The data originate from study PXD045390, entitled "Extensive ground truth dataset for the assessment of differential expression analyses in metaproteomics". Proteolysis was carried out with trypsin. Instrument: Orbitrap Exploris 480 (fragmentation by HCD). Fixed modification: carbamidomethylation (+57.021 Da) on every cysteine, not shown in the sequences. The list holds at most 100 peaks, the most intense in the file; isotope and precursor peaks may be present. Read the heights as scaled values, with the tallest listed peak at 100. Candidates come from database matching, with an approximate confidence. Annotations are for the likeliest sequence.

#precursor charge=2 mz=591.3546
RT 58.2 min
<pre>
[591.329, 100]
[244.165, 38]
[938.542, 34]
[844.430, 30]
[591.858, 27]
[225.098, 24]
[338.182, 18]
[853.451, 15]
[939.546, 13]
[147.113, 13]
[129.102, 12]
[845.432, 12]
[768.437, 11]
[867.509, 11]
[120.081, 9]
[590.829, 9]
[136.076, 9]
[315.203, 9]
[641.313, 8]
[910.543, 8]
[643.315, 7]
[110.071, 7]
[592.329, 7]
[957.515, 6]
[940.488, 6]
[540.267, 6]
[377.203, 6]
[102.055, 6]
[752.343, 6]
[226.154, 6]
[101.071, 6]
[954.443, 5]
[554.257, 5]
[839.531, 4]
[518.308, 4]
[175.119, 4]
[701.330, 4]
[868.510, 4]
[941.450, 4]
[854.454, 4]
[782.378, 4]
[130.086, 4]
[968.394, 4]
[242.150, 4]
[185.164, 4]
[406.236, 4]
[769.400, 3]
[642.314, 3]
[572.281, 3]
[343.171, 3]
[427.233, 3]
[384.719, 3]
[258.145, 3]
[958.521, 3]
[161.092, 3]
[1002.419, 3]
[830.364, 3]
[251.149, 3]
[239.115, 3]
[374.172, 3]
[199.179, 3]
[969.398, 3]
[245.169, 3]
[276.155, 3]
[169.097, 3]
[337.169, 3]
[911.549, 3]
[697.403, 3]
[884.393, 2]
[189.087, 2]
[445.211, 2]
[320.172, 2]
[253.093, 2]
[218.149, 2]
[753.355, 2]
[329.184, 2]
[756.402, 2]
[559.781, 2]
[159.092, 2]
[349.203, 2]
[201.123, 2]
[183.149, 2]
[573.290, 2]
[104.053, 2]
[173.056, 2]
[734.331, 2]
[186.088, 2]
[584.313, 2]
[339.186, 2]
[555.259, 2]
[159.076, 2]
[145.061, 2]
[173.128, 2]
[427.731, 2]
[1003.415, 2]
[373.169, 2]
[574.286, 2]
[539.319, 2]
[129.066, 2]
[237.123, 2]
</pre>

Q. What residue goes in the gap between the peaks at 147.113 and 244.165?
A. gap=97.052; residue=proline (P); residue mass=97.053

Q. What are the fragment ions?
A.
m/z 101.071: imm Q
m/z 129.102: y(1)-H2O+
m/z 130.086: y(1)-NH3+
m/z 147.113: y(1)+
m/z 226.154: y(2)-H2O+
m/z 242.150: internal AVA
m/z 244.165: y(2)+
m/z 245.169: y(2)+ 13C
m/z 315.203: y(3)+
m/z 343.171: b(3)+
m/z 349.203: b(6)++
m/z 384.719: b(7)++
m/z 518.308: b(10)++
m/z 584.313: b(5)+
m/z 697.403: b(6)+
m/z 768.437: b(7)+
m/z 839.531: y(8)+
m/z 867.509: b(8)+
m/z 868.510: b(8)+ 13C
m/z 910.543: a(9)+
m/z 911.549: a(9)+ 13C
m/z 938.542: b(9)+
m/z 939.546: b(9)+ 13C

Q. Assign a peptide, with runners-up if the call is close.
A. RADQLLAVAPK - high
Apparently also in the isolation window: TSLHDFEGDQTYTEK (3+, m/z 590.93): b(2)+ 189.087, y(2)+ 276.155, y(3)+ 377.203, y(4)+ 540.267, b(5)+ 554.257, y(5)+ 641.313, b(6)+ 701.330, b(7)+ 830.364, b(9)+ 1002.419